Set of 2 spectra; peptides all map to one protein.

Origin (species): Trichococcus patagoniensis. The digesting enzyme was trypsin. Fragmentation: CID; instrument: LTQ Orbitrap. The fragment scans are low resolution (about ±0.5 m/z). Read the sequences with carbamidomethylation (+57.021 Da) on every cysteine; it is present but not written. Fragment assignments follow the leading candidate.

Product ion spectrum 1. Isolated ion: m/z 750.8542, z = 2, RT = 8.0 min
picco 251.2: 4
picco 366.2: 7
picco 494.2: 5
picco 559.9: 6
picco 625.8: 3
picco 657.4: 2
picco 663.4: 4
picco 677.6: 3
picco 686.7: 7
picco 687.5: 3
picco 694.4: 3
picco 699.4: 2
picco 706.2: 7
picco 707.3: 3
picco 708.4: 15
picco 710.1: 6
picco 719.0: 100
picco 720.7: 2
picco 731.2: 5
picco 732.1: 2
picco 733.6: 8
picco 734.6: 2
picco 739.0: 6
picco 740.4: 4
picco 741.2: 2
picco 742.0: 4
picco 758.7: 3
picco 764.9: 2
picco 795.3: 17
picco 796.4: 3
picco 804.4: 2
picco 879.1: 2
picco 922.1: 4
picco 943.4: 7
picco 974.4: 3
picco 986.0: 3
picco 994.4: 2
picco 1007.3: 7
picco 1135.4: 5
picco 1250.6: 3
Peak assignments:
* 795.3 = y6
* 1007.3 = y8 +PD
* 1135.4 = y9 +Q
* 1250.6 = y10 +D
* 625.8 = y10++
* 694.4 = y11++ +H
* 251.2 = b2 +IH
* 366.2 = b3 +D
* 494.2 = b4 +Q
* 706.2 = b6 +PD
* 742.0 = precursor-H2O++
* 707.3 = b6 isotope
* 796.4 = y6 isotope
Possible sequences:
  IHDQPDPTKM(ox)M(ox)R: 99%

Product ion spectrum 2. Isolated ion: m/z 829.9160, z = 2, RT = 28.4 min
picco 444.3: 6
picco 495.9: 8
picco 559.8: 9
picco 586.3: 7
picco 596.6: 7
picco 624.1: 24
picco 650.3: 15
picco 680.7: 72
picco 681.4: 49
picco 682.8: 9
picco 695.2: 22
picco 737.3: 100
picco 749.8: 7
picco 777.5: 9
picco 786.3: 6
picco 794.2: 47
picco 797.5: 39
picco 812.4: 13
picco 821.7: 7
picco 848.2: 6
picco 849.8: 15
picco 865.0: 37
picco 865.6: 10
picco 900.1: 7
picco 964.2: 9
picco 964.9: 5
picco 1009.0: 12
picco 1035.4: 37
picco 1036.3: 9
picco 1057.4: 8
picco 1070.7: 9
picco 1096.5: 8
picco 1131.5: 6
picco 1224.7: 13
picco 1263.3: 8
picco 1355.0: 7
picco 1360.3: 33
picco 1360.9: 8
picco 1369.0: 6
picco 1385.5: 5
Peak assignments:
* 650.3 = y5
* 865.0 = y7 +QS
* 964.2 = y8 +V
* 1035.4 = y9 +A
* 1263.3 = y11 +DI
* 1360.3 = y12 +P
* 680.7 = y12++
* 624.1 = b6
* 695.2 = b7 +A
* 794.2 = b8 +V
* 1096.5 = b11 +QSS
* 1224.7 = b12 +Q
* 848.2 = y7-NH3
* 1131.5 = y10-NH3
* 737.3 = y6 or y13++
* 1036.3 = y9 isotope
Possible sequences:
  GQLPDIAVQSSQMER: 99%

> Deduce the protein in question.
Ribonuclease R (rnr, A0A2T5IN73).

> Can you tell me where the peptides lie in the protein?
IHDQPDPTKMMR (487-498), GQLPDIAVQSSQMER (603-617).

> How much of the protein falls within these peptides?
covered=27; length=788 residues; coverage=3%